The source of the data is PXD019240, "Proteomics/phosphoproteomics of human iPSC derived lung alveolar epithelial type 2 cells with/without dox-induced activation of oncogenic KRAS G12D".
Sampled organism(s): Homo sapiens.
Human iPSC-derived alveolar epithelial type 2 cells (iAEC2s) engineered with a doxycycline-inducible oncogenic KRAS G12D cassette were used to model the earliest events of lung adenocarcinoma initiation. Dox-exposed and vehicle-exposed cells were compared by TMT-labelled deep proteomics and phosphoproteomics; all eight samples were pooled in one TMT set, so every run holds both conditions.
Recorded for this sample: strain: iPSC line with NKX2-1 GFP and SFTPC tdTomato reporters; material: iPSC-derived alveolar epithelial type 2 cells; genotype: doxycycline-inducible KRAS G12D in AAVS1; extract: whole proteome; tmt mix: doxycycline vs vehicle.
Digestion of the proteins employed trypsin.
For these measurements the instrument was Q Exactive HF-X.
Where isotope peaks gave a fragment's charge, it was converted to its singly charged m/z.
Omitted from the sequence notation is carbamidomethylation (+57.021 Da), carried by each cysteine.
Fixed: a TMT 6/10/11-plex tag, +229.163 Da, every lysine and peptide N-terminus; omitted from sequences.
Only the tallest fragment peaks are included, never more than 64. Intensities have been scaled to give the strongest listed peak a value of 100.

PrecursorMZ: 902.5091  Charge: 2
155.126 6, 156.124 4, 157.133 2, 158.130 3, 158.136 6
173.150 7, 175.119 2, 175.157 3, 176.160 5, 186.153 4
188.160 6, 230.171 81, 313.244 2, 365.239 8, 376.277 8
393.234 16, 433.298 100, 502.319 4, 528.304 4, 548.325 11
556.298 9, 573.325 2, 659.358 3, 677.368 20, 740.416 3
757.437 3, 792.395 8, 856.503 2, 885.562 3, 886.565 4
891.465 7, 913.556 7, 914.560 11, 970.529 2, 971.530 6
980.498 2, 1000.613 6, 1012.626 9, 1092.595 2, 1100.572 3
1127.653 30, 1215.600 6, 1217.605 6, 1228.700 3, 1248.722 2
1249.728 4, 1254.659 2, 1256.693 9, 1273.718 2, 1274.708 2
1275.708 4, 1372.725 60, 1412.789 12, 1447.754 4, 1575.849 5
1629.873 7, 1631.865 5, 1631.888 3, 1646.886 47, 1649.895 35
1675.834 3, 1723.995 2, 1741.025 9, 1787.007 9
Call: YYKVDEN[+0.9840]GK
Match confidence: near certain, 99%
Modified residues: deamidation on N7; Molecular formula: C74[13C]12H133N14[15N]3O24; Matched intensity: 52%; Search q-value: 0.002; Protein match: Ubiquitin-ribosomal protein eS31 fusion protein (RPS27A, P62979); Taxon: Homo sapiens; Neutral mass: 1803.004 Da; Residues the ladder does not order: none
Peak labels:
155.126 6 ?, 156.124 4 ?, 157.133 2 ?, 158.130 3 ?, 158.136 6 ?
173.150 7 ?, 175.119 2 ?, 175.157 3 ?, 176.160 5 ?, 186.153 4 ?
188.160 6 ?, 230.171 81 whole tag, 313.244 2 ?, 365.239 8 a1, 376.277 8 y1
393.234 16 b1, 433.298 100 y2, 502.319 4 ?, 528.304 4 a2, 548.325 11 y3
556.298 9 b2, 573.325 2 ?, 659.358 3 y4-H2O, 677.368 20 y4, 740.416 3 ?
757.437 3 ?, 792.395 8 y5, 856.503 2 ?, 885.562 3 a3, 886.565 4 a3 M+1
891.465 7 y6, 913.556 7 b3, 914.560 11 ?, 970.529 2 ?, 971.530 6 ?
980.498 2 ?, 1000.613 6 ?, 1012.626 9 b4, 1092.595 2 ?, 1100.572 3 ?
1127.653 30 b5, 1215.600 6 ?, 1217.605 6 ?, 1228.700 3 a6, 1248.722 2 y7
1249.728 4 y7 M+1, 1254.659 2 ?, 1256.693 9 b6, 1273.718 2 ?, 1274.708 2 ?
1275.708 4 ?, 1372.725 60 ?, 1412.789 12 ?, 1447.754 4 ?, 1575.849 5 ?
1629.873 7 ?, 1631.865 5 ?, 1631.888 3 ?, 1646.886 47 ?, 1649.895 35 ?
1675.834 3 ?, 1723.995 2 ?, 1741.025 9 ?, 1787.007 9 ?